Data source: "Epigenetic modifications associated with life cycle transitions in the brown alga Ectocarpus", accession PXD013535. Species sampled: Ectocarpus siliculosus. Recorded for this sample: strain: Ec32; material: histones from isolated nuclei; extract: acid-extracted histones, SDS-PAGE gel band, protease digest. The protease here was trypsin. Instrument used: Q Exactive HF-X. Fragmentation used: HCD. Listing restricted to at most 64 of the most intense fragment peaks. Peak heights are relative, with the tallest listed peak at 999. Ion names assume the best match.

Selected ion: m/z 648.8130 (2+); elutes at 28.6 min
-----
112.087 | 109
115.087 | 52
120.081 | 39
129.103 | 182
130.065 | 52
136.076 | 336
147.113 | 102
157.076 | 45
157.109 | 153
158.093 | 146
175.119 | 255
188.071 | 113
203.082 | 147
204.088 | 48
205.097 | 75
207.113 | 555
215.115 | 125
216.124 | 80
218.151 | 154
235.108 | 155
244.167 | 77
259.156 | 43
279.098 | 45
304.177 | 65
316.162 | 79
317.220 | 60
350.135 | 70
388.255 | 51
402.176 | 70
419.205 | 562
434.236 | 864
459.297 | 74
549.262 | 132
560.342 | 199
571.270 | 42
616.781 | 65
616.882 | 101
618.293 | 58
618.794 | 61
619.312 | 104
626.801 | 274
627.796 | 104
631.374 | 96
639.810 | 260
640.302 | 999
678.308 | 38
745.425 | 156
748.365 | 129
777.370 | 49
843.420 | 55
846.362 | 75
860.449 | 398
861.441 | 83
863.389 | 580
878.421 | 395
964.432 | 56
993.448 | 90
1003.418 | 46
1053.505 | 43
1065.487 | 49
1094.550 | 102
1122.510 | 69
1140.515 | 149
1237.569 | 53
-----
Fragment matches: 175.12 -> y1 +R, 434.24 -> y4 +TTG, 549.26 -> y5 +D, 678.31 -> y6 +E, 777.37 -> y7 +V, 878.42 -> y8 +T, 993.45 -> y9 +D, 1140.52 -> y10 +F, 304.18 -> b2 +RF, 419.21 -> b3 +D, 619.31 -> b5 +TV, 748.37 -> b6 +E, 863.39 -> b7 +D, 964.43 -> b8 +T, 1065.49 -> b9 +T, 1122.51 -> b10 +G, 157.11 -> y1-H2O, 158.09 -> y1-NH3, 215.12 -> y2-NH3, 316.16 -> y3-NH3, 402.18 -> b3-NH3, 846.36 -> b7-NH3, 639.81 -> prec-H2O++, 640.30 -> prec-NH3++, 112.09 -> imm R-NH3, 120.08 -> imm F
Best candidate: RFDTVEDTTGR (prob. 0.99)
PTMs: none
Monoisotopic mass: 1295.6106 Da
From protein: Mannitol 1-phosphate dehydrogenase (MPDH1, D7FMJ8)
Location: 447-457
Protein's organism: Ectocarpus siliculosus
Residues the ladder does not order: none